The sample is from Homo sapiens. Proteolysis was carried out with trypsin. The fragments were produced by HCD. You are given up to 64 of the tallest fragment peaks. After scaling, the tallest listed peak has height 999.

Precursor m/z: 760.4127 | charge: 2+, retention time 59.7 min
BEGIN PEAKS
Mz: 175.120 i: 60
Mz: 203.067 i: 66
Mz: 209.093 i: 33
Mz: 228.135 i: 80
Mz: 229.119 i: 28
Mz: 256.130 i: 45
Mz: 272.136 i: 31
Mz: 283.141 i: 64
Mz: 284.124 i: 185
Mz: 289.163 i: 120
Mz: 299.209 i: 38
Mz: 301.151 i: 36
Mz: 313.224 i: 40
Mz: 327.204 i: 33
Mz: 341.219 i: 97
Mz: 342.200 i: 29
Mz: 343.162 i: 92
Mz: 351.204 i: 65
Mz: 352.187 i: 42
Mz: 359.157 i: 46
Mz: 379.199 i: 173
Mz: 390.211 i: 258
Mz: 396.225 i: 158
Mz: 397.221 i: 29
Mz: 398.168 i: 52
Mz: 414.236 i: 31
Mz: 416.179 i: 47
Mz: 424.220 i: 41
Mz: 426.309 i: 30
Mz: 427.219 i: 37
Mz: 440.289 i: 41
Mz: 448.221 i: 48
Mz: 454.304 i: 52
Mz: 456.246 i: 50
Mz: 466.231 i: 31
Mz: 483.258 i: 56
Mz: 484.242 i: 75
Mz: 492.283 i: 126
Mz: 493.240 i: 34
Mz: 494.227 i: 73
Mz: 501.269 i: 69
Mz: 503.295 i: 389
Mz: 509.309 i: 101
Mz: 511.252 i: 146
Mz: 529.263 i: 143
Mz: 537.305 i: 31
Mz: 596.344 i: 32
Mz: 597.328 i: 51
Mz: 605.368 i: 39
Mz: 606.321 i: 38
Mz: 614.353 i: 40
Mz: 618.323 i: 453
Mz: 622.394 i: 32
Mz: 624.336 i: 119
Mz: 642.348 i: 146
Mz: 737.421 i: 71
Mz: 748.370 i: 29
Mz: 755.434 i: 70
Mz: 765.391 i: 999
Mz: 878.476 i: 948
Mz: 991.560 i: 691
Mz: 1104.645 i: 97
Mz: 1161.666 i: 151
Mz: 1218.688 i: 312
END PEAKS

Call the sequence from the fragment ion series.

Charge 2+ and m/z 760.4127 put the neutral mass of the precursor at 1518.811 Da.

Take water plus a proton (19.018) as the start and read the y series from the C-terminus:
y1 175.120: +156.102 = R
y2 289.163: +114.043 = N
y3 390.211: +101.048 = T
y4 503.295: +113.084 = L/I
y5 618.323: +115.028 = D
y6 765.391: +147.068 = F
y7 878.476: +113.085 = L/I
y8 991.560: +113.084 = L/I
y9 1104.645: +113.085 = L/I
y10 1161.666: +57.021 = G
y11 1218.688: +57.022 = G
Remainder from the last y ion to MH+: 301.13 = a gap, left open

Here is the b series, read from the N-terminus and starting from a proton (1.007):
b2 203.067: +202.060 = tentatively A + M, or D + S, order unknown
b 359.157: +156.090 = tentatively R, or G + V, order unknown
b 416.179: +57.022 = G
b 529.263: +113.084 = L/I
b 642.348: +113.085 = L/I
b 755.434: +113.086 = L/I

Between the cleavages of b 203.067 and y 1218.688, by the precursor mass: 99.07 = V

Sequence with mass gaps: {202.060}VGGLLLFDLTNR. L = Leu or Ile.

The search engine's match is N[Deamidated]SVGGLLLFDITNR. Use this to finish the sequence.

N[Deamidated]S accounts for the 202.060 gap (calc. 202.059).
The peptide's calculated mass is 1518.804 Da.

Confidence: 99%
Peak labels:
765.391  y(6)
878.476  y(7)
991.560  y(8)
618.323  y(5)
503.295  y(4)
1218.688  y(11)
390.211  y(3)
284.124  b(3)-H2O
1161.666  y(10)
642.348  b(7)
511.252  b(6)-H2O
529.263  b(6)
289.163  y(2)
624.336  b(7)-H2O
341.219  internal GGLL
1104.645  y(9)
228.135  internal GGL
737.421  b(8)-H2O
755.434  b(8)
501.269  a(6)
203.067  b(2)
175.120  y(1)
398.168  b(5)-H2O
416.179  b(5)
359.157  b(4)
614.353  a(7)
301.151  internal SVGG
327.204  internal VGGL
272.136  y(2)-NH3
748.370  y(6)-NH3
229.119  internal DI